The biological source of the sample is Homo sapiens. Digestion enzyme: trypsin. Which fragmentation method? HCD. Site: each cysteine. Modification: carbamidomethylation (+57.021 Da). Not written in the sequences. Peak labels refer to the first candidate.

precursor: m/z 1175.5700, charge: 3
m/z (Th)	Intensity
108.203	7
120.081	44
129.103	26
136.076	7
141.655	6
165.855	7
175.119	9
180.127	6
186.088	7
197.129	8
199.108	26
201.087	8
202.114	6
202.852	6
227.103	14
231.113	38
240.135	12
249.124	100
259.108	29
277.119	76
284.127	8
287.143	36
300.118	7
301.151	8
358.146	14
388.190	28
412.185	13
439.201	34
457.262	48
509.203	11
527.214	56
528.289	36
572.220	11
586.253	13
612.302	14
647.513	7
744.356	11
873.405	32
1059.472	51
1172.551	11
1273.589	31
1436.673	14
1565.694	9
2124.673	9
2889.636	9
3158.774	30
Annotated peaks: 175.119 y(1) +R | 528.289 y(5) | 744.356 y(7) +SE | 873.405 y(8) +E | 1059.472 y(10) +GE | 1172.551 y(11) +L | 1273.589 y(12) +T | 1436.673 y(13) +Y | 1565.694 y(14) +E | 277.119 b(2) +EF | 259.108 b(2)-H2O | 249.124 a(2) | 186.088 internal GQ | 199.108 internal PE-CO | 201.087 internal AE | 227.103 internal PE | 284.127 internal PEG | 412.185 internal PEGQ | 120.081 immonium F | 136.076 immonium Y
Interpretation: EFLPEGQDIGAFVAEQKVEYTLGEESEAPGQR via the M+1 peak - 0.90
Formula: C155H235N39O55; From protein: Eukaryotic translation initiation factor 4 gamma 1 (EIF4G1, Q04637); Organism: Homo sapiens; Observed mass: 3523.688 Da (M+1 peak); Residues the ladder does not order: E1-F2, L3-V18, G23-E24, S26-E27, A28-Q31